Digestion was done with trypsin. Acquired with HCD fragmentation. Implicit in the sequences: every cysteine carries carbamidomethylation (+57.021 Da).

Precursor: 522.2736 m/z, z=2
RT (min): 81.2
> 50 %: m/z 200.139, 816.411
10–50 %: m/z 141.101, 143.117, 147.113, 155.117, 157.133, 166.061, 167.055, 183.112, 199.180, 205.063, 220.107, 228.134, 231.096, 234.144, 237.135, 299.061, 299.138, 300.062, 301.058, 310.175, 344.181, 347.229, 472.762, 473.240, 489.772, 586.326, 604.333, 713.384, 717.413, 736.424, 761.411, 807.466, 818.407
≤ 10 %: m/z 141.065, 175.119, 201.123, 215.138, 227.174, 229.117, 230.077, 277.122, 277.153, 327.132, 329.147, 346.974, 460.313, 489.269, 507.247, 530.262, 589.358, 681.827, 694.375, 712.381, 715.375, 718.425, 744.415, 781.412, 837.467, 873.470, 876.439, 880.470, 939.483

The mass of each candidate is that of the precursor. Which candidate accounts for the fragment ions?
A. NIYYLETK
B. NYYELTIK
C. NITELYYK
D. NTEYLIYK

Candidate C, NITELYYK.

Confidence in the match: 99%
What each peak is:
200.139: a2
816.411: y6
310.175: y2
344.181: int ITE
147.113: y1
473.240: y3
586.326: y4
228.134: b2
715.375: y5
507.247: int TELY